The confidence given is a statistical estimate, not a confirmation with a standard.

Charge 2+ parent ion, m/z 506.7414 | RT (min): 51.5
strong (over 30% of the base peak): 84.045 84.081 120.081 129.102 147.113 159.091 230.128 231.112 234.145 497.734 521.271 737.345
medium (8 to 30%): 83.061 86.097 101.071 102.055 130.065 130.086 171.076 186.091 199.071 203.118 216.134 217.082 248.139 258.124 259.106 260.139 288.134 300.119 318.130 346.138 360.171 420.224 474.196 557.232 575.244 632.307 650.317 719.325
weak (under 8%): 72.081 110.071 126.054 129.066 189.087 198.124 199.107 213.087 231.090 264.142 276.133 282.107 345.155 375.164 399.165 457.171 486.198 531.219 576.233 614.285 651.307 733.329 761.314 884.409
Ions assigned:
- y(1) +K, 147.113
- y(2) +S, 234.145
- y(3) +W, 420.224
- y(4) +T, 521.271
- y(5) +E, 650.317
- y(6) +S, 737.345
- y(7) +F, 884.409
- b(2) +QF, 276.133
- y(1)-18, 129.102
- y(1)-17, 130.086
- y(2)-18, 216.134
- y(5)-18, 632.307
- y(6)-18^2, 360.171
- b(2)-18, 258.124
- b(2)-17, 259.106
- b(3)-18, 345.155
- b(3)-17, 346.138
- b(4)-18, 474.196
- b(5)-18, 575.244
- b(5)-17, 576.233
- a(1), 101.071
- a(2), 248.139
- parent-18^2, 497.734
- int(SE-28), 189.087
- int(SE-18), 199.071
- int(SE), 217.082
- int(TW-28), 260.139
- int(TW), 288.134
- int(SET-18), 300.119
- int(SET), 318.130
- int(TWS), 375.164
- E-18 immonium, 84.045
- K-17 immonium, 84.081
- E immonium, 102.055
- F immonium, 120.081
- W immonium, 159.091
Candidate: QFSETWSK
Confidence: 0.99
PTMs: none; Calculated mass: 1011.4662 Da; Mass error: +2.1 ppm; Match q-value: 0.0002; Protein's organism: Mytilus edulis; Observed mass: 1011.468 Da; Stretches of unproven order: none

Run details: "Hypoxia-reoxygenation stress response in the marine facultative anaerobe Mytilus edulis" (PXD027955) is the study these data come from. Derived from Mytilus edulis. Sample conditions: material: digestive gland mitochondria; extract: phosphoprotein enrichment; treatment: hypoxia-reoxygenation (10 min anoxia, 15 min reoxygenation). Protease for the digest: trypsin. Spectrometer: Q Exactive.